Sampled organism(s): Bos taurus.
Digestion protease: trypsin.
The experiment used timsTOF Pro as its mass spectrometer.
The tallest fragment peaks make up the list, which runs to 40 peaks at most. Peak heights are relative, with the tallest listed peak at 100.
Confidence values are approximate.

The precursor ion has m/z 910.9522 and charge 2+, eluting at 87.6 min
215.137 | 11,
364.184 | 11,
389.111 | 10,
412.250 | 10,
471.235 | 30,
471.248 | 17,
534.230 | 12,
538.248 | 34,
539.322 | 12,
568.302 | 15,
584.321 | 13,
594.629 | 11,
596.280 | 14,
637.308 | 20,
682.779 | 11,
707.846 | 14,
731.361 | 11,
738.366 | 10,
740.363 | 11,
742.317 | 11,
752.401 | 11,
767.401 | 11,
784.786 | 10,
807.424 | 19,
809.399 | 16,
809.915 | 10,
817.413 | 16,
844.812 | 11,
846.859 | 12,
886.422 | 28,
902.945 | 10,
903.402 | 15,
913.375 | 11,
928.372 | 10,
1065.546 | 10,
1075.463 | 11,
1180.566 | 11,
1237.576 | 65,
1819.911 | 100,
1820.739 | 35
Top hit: LEVELGNMQGLVEDFK [99%]
Molecular formula: C80H129N19O27S
Calculated mass: 1819.9026 Da
Mass error: -7.0 ppm
Intensity explained: 35%
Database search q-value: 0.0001
Precursor neutral mass: 1819.890 Da
Order taken from the database: L1-V3, N7-M8, G10-L11, E13-K16
Peak assignments: {"a2": 215.137, "b4": 471.248, "y4": 538.248, "b5": 584.321, "y5": 637.308, "y13-H2O^2": 731.361, "b7-NH3": 738.366, "y13^2": 740.363, "y7": 807.424, "b8": 886.422, "y10": 1180.566, "y11": 1237.576}